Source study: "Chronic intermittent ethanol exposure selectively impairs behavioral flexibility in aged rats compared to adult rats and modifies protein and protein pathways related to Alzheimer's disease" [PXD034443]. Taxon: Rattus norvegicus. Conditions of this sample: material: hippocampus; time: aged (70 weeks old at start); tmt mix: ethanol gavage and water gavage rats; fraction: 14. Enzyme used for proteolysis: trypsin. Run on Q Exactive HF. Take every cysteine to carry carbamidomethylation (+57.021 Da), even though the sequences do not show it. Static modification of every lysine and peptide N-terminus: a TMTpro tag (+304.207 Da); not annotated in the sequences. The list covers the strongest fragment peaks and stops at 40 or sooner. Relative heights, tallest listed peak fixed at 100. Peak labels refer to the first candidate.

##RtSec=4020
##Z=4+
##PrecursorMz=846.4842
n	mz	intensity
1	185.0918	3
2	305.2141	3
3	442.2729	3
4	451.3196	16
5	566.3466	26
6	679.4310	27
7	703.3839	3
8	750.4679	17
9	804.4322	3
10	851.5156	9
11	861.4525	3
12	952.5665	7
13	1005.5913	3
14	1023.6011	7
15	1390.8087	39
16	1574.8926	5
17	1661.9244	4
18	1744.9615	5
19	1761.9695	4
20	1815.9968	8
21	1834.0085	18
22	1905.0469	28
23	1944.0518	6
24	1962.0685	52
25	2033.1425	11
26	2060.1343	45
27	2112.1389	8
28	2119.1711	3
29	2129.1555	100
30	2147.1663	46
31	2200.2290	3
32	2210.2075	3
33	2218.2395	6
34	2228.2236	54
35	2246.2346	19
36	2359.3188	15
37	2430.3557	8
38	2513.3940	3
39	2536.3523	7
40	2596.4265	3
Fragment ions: 451.3196 y1 +K | 566.3466 y2 +D | 679.4310 y3 +L | 750.4679 y4 +A | 851.5156 y5 +T | 952.5665 y6 +T | 1023.6011 y7 +A | 442.2729 b1 +H | 703.3839 b3 +FN | 804.4322 b4 +T | 861.4525 b5 +G | 1390.8087 b7 +PK | 1574.8926 b9 +PS | 1661.9244 b10 +S | 1834.0085 b12 +TA | 1905.0469 b13 +A | 1962.0685 b14 +G | 1005.5913 y7-H2O | 1744.9615 b11-H2O | 1815.9968 b12-H2O | 1944.0518 b14-H2O | 185.0918 int. PS | 305.2141 whole tag
Leading candidate: HFNTGPKPSSTAAGVSVIATTALDK
Conf.: 99%
Elemental formula: C132[13C]21H251N33[15N]6O45
Error: -0.0 ppm
Organism: Rattus norvegicus